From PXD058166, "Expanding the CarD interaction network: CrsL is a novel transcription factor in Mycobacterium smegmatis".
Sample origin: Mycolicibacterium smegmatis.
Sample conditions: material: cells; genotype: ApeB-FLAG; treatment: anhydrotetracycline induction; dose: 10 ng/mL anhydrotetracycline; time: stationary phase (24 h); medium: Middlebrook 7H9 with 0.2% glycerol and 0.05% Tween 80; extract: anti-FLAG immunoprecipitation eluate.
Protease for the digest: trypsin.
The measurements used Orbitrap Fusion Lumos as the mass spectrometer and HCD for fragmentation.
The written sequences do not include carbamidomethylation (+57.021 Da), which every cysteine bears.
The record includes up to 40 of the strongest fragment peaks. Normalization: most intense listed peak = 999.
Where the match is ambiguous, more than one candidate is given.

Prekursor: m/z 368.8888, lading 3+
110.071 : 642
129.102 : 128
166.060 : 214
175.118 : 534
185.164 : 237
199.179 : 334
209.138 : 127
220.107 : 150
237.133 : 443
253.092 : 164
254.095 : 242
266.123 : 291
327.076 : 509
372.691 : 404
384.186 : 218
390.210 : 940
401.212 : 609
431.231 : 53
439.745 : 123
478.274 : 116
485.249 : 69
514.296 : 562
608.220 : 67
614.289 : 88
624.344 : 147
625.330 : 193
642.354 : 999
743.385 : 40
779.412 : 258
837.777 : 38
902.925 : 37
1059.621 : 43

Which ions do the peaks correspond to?
110.071 H immonium, 175.118 y1, 199.179 a2, 209.138 int. VH-CO, 237.133 int. VH, 266.123 int. HQ, 384.186 y3-NH3, 390.210 y6²⁺, 401.212 y3, 431.231 y7-NH3²⁺, 439.745 y7²⁺, 478.274 int. LVHQ, 514.296 y4, 624.344 y5-H2O, 625.330 y5-NH3, 642.354 y5, 779.412 y6

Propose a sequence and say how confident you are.
ILVHQLPER
Probability: 99%